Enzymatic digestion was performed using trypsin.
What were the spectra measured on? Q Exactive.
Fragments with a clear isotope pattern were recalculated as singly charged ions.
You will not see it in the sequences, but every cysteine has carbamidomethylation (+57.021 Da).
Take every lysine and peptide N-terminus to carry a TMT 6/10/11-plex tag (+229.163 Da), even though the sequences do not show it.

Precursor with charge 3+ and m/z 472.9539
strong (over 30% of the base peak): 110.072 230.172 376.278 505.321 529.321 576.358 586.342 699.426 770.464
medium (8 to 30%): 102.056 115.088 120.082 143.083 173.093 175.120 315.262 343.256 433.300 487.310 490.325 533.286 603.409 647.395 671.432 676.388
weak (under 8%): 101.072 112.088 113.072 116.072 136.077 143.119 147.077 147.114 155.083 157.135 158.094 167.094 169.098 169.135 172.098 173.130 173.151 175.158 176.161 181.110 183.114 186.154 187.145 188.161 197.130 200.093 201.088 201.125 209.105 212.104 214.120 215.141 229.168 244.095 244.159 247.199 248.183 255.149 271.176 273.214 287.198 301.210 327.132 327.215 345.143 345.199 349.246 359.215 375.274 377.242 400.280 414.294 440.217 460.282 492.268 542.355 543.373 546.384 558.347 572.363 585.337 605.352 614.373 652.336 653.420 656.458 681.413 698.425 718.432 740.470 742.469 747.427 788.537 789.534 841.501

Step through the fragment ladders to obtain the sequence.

At charge 3+, a precursor m/z of 472.9539 gives a neutral mass of 1415.840 Da.

The y-ion series, read from the C-terminus, with a start of 19.018 (water plus a proton):
y1 376.278: +357.260 = K(+229.16)
y2 505.321: +129.043 = E
y3 576.358: +71.037 = A
y4 647.395: +71.037 = A
y5 718.432: +71.037 = A
The last y ion falls 698.42 short of MH+, which corresponds to residues left unassigned

The b series goes from the N-terminus, and its starting value is a proton (1.007):
b1 343.256: +342.249 = L/I with the terminal +229.16
b2 414.294: +71.038 = A
b3 529.321: +115.027 = D
b4 586.342: +57.021 = G
b5 699.426: +113.084 = L/I
b6 770.464: +71.038 = A
b7 841.501: +71.037 = A
What is left from the last b ion to MH+ less water: 557.34 = residues left unassigned

Matched peptide: IADGLAAAEK. Calculated mass: 1415.839 Da. Telling L from I takes more than these masses.

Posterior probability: 99%
Ions assigned: 102.056 = immonium E, 115.088 = internal-AA-CO, 143.083 = internal-AA, 173.093 = internal-AE-CO, 201.088 = internal-AE, 214.120 = internal-AAA, 230.172 = whole tag, 244.095 = internal-ADG, 244.159 = y2-H2O++, 315.262 = a1, 343.256 = b1, 376.278 = y1, 414.294 = b2, 487.310 = y2-H2O, 505.321 = y2, 529.321 = b3, 558.347 = y3-H2O, 576.358 = y3, 586.342 = b4, 647.395 = y4, 671.432 = a5, 681.413 = b5-H2O, 699.426 = b5, 718.432 = y5, 742.469 = a6, 770.464 = b6, 841.501 = b7